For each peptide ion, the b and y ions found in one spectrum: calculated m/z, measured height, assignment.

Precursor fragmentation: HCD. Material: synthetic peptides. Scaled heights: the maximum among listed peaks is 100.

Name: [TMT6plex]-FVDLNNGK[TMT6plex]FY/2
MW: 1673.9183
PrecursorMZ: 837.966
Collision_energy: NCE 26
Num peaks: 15
377.2386 27 b(1)
476.3070 28 b(2)
591.3340 100 b(3)
673.8953 58 b(8)++
686.4075 6 y(3)
704.4180 19 b(4)
743.4290 29 y(4)
747.4294 66 b(9)++
818.4610 18 b(5)
857.4719 19 y(5)
932.5039 13 b(6)
971.5148 21 y(6)
1084.5989 96 y(7)
1199.6259 43 y(8)
1298.6942 40 y(9)

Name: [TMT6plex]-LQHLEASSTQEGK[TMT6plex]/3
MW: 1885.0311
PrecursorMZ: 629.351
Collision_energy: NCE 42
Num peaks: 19
304.6895 93 b(3)++
343.2543 21 b(1)
361.2315 40 b(4)++
376.2757 26 y(1)
425.7528 69 b(5)++
433.2972 78 y(2)
461.2714 33 b(6)++
471.3128 100 b(2)
504.7874 7 b(7)++
562.3398 53 y(3)
608.3718 95 b(3)
690.3984 17 y(4)
721.4558 15 b(4)
791.4460 11 y(5)
850.4984 15 b(5)
878.4781 8 y(6)
921.5355 4 b(6)
965.5101 6 y(7)
1036.5472 3 y(8)

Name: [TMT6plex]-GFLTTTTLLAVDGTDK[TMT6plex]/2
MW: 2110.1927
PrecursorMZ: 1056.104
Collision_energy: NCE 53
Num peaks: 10
287.1917 100 b(1)
376.2757 27 y(1)
434.2601 88 b(2)
491.3027 3 y(2)
547.3442 38 b(3)
648.3918 21 b(4)
649.3718 7 y(4)
749.4395 9 b(5)
850.4872 6 b(6)
951.5349 2 b(7)

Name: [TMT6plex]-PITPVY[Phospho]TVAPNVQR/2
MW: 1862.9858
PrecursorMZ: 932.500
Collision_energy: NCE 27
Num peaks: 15
175.1190 16 y(1)
303.1775 7 y(2)
402.2459 4 y(3)
440.3070 63 b(2)
541.3547 100 b(3)
613.3416 67 y(5)
684.3787 17 y(6)
737.4759 7 b(5)
1127.5245 5 y(9)
1180.6217 10 b(8)
1251.6588 47 b(9)
1323.6456 73 y(11)
1424.6934 35 y(12)
1561.8229 7 b(12)
1689.8815 8 b(13)

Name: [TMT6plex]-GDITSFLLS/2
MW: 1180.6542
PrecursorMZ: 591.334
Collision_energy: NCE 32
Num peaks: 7
219.1339 11 y(2)
402.2186 3 b(2)
515.3027 4 b(3)
616.3503 6 b(4)
703.3824 40 b(5)
850.4508 100 b(6)
963.5349 66 b(7)

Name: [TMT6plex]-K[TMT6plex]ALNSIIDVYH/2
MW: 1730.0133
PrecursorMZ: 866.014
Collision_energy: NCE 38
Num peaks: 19
156.0768 79 y(1)
319.1401 23 y(2)
418.2085 3 y(3)
486.8158 31 b(5)++
533.2354 3 y(4)
543.3578 24 b(6)++
587.4281 11 b(1)
599.8998 11 b(7)++
646.3195 1 y(5)
657.4133 100 b(8)++
658.4652 8 b(2)
706.9475 5 b(9)++
771.5493 5 b(3)
885.5922 9 b(4)
972.6243 11 b(5)
1085.7083 9 b(6)
1198.7924 4 b(7)
1313.8193 26 b(8)
1412.8877 4 b(9)

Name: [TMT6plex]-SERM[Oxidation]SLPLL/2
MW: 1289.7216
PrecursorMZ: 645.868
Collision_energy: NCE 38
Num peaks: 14
132.1019 8 y(1)
245.1860 26 y(2)
317.2022 10 b(1)
342.2387 100 y(3)
375.1943 8 b(4)++
418.7103 20 b(5)++
446.2448 20 b(2)
455.3228 4 y(4)
475.2523 26 b(6)++
523.7787 32 b(7)++
580.3207 26 b(8)++
602.3459 6 b(3)
836.4134 4 b(5)
949.4974 12 b(6)

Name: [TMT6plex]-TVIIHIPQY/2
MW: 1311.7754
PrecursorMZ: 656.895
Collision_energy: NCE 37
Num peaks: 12
182.0812 1 y(1)
310.1397 9 y(2)
331.2179 7 b(1)
397.2603 16 b(5)++
407.1925 33 y(3)
430.2863 27 b(2)
453.8023 1 b(6)++
520.2766 1 y(4)
543.3704 70 b(3)
656.4544 100 b(4)
793.5134 37 b(5)
906.5974 3 b(6)

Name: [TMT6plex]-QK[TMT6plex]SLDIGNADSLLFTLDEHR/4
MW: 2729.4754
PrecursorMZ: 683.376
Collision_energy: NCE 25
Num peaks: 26
120.0811 11 imm. F
175.1190 4 y(1)
312.1779 6 y(2)
335.1694 4 y(5)++
385.6932 8 y(6)++
441.2205 7 y(3)
458.3050 2 b(4)++
459.2274 18 y(7)++
515.7695 9 y(8)++
556.2474 24 y(4)
572.3605 10 b(6)++
600.8713 5 b(7)++
615.8275 7 y(10)++
657.8927 14 b(8)++
669.3315 29 y(5)
693.4113 11 b(9)++
750.9247 26 b(10)++
770.3792 47 y(6)
794.4408 74 b(11)++
850.9828 100 b(12)++
852.7952 4 b(19)+++
907.5248 47 b(13)++
917.4476 73 y(7)
981.0590 8 b(14)++
1030.5316 26 y(8)
1230.6477 2 y(10)

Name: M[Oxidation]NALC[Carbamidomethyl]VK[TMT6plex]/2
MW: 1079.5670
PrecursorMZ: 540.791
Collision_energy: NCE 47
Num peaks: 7
262.0856 95 b(2)
333.1227 59 b(3)
376.2757 100 y(1)
475.3441 52 y(2)
635.3748 59 y(3)
748.4589 19 y(4)
819.4960 5 y(5)

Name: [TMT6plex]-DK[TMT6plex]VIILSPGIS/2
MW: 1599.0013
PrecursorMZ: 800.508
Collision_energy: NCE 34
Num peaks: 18
219.1339 10 y(2)
276.1554 3 y(3)
345.1971 8 b(1)
373.2082 59 y(4)
460.2402 10 y(5)
514.3494 100 b(5)++
570.8915 90 b(6)++
614.4075 89 b(7)++
662.9338 3 b(8)++
691.4446 49 b(9)++
702.4550 6 b(2)
747.9866 7 b(10)++
801.5234 13 b(3)
914.6075 20 b(4)
1027.6915 20 b(5)
1140.7756 17 b(6)
1227.8077 16 b(7)
1381.8820 2 b(9)

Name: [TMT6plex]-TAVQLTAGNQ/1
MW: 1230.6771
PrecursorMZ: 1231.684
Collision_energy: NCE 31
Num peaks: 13
261.1194 3 y(2)
331.2179 21 b(1)
389.1779 3 y(4)
402.2550 35 b(2)
490.2256 3 y(5)
501.3234 59 b(3)
603.3097 2 y(6)
629.3820 100 b(4)
742.4661 65 b(5)
843.5137 85 b(6)
914.5508 50 b(7)
971.5723 27 b(8)
1085.6152 32 b(9)

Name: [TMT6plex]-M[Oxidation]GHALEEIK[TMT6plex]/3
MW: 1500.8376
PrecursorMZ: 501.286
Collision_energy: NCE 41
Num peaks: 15
286.1466 100 b(3)++
321.6652 29 b(4)++
376.2757 69 y(1)
377.2056 5 b(1)
378.2072 4 b(5)++
434.2271 13 b(2)
442.7285 3 b(6)++
489.3598 38 y(2)
571.2860 20 b(3)
618.4024 29 y(3)
642.3231 9 b(4)
747.4450 30 y(4)
755.4072 1 b(5)
860.5291 8 y(5)
931.5662 3 y(6)